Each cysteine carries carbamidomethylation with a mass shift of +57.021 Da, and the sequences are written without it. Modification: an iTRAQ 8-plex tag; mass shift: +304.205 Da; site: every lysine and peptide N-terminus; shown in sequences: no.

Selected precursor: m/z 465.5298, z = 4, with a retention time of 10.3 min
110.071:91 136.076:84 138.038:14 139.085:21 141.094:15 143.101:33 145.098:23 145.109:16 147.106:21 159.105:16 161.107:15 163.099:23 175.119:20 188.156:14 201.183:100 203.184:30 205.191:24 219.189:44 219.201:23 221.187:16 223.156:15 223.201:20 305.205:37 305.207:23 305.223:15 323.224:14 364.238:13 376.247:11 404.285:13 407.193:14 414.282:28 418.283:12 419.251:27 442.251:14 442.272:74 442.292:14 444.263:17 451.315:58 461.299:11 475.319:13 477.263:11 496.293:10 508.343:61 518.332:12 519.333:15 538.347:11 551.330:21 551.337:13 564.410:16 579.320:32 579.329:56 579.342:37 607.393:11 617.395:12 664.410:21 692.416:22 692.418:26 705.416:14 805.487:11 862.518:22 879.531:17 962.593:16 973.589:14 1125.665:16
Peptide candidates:
#1 HHIIGQYVVGK | firm
Mods: only the fixed ones
Calculated monoisotopic mass: 1858.1039 Da
Backbone bonds with an ion: 7 of 10
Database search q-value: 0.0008
Observed mass: 1858.090 Da
Fragment matches: 110.071: H immonium, 136.076: Y immonium, 414.282: a1, 442.272: b1, 451.315: y1, 508.343: y2, 551.337: a2, 579.329: b2, 664.410: a3, 692.416: b3, 805.487: b4, 862.518: b5

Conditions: Sample: Arachis hypogaea. Sample conditions: run type: fraction series; material: shell; extract: high-pH reversed-phase peptide fraction; itraq channels: mixed treatment conditions. Digested with trypsin. Acquisition instrument: TripleTOF 5600.